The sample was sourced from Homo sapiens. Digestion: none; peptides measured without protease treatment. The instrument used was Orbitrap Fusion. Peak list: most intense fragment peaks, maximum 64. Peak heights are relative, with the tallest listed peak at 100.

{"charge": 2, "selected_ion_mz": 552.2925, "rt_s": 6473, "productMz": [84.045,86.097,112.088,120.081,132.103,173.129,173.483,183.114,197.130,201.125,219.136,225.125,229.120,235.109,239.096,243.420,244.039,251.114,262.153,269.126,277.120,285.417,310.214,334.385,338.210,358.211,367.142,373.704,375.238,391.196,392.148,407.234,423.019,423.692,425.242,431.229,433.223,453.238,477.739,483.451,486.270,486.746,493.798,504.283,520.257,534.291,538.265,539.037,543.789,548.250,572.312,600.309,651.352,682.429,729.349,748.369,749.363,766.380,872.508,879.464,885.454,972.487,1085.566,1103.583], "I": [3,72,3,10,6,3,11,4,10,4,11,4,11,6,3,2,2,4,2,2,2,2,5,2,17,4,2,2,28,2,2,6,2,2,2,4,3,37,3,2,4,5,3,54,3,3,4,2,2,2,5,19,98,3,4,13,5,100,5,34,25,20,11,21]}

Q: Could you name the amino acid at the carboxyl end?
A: Residue: leucine or isoleucine (L/I).

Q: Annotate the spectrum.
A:
84.045,a1
86.097,L/I immonium
112.088,R-NH3 immonium
120.081,F immonium
132.103,y1
197.130,a2
201.125,y2-H2O
219.136,y2
225.125,b2
229.120,int. LD
277.120,int. FE
310.214,a3
338.210,b3
358.211,y3-NH3
375.238,y3
392.148,int. DFE
425.242,a4
431.229,y7-H2O²⁺
433.223,int. FER
453.238,b4
477.739,b8-H2O²⁺
486.270,y4-H2O
486.746,b8²⁺
504.283,y4
520.257,int. FERS
548.250,int. DFER
572.312,a5
600.309,b5
651.352,y5
729.349,b6
748.369,y6-H2O
766.380,y6
879.464,y7
885.454,b7
972.487,b8
1103.583,p

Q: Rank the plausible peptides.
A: (pyro)-QLLDFERSL (prob. 99%)

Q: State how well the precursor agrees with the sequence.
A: m/z (calc) = 552.2902; error = +4.1 ppm.

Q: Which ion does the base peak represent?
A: m/z 766.380 represents y6, namely the last 6 residues (DFERSL), charge 1+.

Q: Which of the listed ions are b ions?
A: b2, b3, b4, b5, b6, b7 and b8.